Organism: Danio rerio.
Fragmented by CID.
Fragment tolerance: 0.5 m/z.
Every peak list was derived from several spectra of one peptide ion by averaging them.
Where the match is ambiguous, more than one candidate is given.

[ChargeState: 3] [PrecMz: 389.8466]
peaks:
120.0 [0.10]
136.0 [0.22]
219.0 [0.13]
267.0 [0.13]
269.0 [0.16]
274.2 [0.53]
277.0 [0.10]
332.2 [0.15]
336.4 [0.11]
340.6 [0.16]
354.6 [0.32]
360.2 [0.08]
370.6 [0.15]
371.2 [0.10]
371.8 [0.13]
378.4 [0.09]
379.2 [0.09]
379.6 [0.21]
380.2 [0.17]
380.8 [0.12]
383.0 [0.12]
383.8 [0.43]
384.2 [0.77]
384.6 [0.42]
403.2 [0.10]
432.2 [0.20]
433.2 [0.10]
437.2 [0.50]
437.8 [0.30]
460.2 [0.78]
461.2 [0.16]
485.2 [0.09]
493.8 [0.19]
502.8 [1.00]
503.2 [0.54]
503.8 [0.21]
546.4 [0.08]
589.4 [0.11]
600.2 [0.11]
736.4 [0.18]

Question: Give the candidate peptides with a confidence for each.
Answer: YMHFEGEVR
ID confidence: very strong

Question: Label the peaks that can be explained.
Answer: y2+ at 274.2, y3+ at 403.2, y4+ at 460.2, y5+ at 589.4, y6+ at 736.4, y7++ at 437.2, y8++ at 502.8, b3+ at 432.2, b5++ at 354.6, p-H2O+++ at 384.2, F immonium at 120.0, Y immonium at 136.0, y4+ isotope at 461.2

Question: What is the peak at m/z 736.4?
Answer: m/z 736.4: y6+, the last 6 residues (FEGEVR), charge 1+.

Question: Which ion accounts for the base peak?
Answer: At m/z 502.8: y8++, corresponding to the last 8 residues (MHFEGEVR), charge 2+.

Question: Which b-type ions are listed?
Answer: b3 and b5.